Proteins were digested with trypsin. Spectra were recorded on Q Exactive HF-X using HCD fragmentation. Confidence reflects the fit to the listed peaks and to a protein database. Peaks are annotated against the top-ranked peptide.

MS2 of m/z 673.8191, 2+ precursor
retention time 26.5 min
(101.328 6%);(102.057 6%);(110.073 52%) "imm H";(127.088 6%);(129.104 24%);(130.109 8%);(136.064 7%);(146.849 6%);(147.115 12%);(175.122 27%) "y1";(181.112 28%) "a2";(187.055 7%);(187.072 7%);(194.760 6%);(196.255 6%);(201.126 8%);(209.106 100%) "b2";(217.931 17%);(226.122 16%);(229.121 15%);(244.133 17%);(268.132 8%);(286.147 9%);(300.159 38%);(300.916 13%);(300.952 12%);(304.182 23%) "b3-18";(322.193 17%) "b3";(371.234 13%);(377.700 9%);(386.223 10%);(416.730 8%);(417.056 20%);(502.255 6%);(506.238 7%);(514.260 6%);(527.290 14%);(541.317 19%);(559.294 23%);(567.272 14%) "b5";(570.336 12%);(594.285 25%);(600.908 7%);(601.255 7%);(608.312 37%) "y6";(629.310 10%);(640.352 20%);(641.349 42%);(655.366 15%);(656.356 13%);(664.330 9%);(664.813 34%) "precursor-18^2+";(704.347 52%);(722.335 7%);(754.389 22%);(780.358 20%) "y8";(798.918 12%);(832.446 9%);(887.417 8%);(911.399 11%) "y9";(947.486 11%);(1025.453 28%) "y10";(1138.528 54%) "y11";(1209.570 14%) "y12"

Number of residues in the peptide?
Number of residues: 13.

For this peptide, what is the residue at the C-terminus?
It is arginine (R).

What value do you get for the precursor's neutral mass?
1345.624 Da = 2 × (m/z − 1.00728).

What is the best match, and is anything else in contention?
HALNMGN[Deamidated]SGTSTR - 98%

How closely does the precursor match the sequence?
Referenced to the computed m/z of 673.8095, the error is +14.2 ppm.